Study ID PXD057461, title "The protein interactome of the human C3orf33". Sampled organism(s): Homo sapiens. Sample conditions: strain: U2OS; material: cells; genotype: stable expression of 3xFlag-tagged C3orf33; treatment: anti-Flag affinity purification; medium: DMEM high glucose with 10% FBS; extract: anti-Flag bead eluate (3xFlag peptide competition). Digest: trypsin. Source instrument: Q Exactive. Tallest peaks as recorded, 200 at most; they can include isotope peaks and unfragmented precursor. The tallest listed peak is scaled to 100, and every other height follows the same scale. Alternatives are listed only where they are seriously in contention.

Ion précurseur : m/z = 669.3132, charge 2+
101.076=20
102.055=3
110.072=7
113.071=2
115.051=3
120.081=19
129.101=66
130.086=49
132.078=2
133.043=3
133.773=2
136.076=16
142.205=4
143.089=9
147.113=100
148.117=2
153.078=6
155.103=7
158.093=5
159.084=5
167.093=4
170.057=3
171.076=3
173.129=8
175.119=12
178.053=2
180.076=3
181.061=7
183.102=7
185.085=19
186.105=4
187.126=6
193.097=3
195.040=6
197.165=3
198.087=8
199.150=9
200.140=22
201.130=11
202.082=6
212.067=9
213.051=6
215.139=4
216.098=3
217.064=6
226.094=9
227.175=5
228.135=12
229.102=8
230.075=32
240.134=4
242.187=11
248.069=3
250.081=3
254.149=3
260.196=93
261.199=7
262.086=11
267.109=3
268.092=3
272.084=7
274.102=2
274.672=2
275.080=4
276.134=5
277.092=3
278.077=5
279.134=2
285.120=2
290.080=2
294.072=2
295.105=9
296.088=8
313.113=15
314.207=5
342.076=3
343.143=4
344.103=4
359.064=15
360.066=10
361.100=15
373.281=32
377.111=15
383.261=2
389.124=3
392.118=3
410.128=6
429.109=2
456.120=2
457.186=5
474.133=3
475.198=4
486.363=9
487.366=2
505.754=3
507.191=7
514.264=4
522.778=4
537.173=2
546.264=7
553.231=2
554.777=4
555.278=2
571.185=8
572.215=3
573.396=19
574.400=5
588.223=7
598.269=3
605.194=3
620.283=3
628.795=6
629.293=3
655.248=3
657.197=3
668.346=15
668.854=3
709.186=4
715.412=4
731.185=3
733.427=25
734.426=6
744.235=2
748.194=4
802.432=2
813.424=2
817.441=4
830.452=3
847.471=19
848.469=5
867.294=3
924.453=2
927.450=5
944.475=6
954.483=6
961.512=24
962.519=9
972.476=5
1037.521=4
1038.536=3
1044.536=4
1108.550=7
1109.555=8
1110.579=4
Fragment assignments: 147.11 [y1+]; 260.20 [y2+]; 373.28 [y3+]; 486.36 [y4+]; 573.40 [y5+]; 733.43 [y6+]; 847.47 [y7+]; 961.51 [y8+]; 1108.55 [y9+]; 554.78 [y9++]; 230.08 [b2+]; 377.11 [b3+]; 605.19 [b5+]; 129.10 [y1-H2O+]; 130.09 [y1-NH3+]; 242.19 [y2-H2O+]; 715.41 [y6-H2O+]; 830.45 [y7-NH3+]; 944.48 [y8-NH3+]; 522.78 [y9-CH4SO++]; 546.26 [y9-NH3++]; 212.07 [b2-H2O+]; 213.05 [b2-NH3+]; 313.11 [b3-CH4SO+]; 474.13 [b4-NH3+]; 748.19 [b6-NH3+]; 202.08 [a2+]; 227.18 [internal-LI]; 248.07 [internal-C[+57.0215]S]; 262.09 [internal-NM[+15.9949]]; 275.08 [internal-NC[+57.0215]]; 314.21 [internal-SLI]; 389.12 [internal-NNC[+57.0215]]; 475.20 [internal-NC[+57.0215]SL]; 133.04 [Imm-C(cam)]; 148.12 [y1+ isotope]; 261.20 [y2+ isotope]; 487.37 [y4+ isotope]; 555.28 [y9++ isotope]; 574.40 [y5+ isotope]; 734.43 [y6+ isotope]; 848.47 [y7+ isotope]; 962.52 [y8+ isotope]; 1109.56 [y9+ isotope]
Peptide call: DNM[+15.9949]NNC[+57.0215]SLILK
Match probability: 99%
Next best: none
Mods: oxidation on M3 and carbamidomethylation on C6; Calculated monoisotopic mass: 1336.6115 Da; Precursor mass error: +0.2 ppm; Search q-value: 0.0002; Source protein: Protein C3orf33 (C3orf33, Q6P1S2); Position in protein: 270-280; Organism: Homo sapiens; Precursor neutral mass: 1336.612 Da; Residues the ladder does not order: D1-N2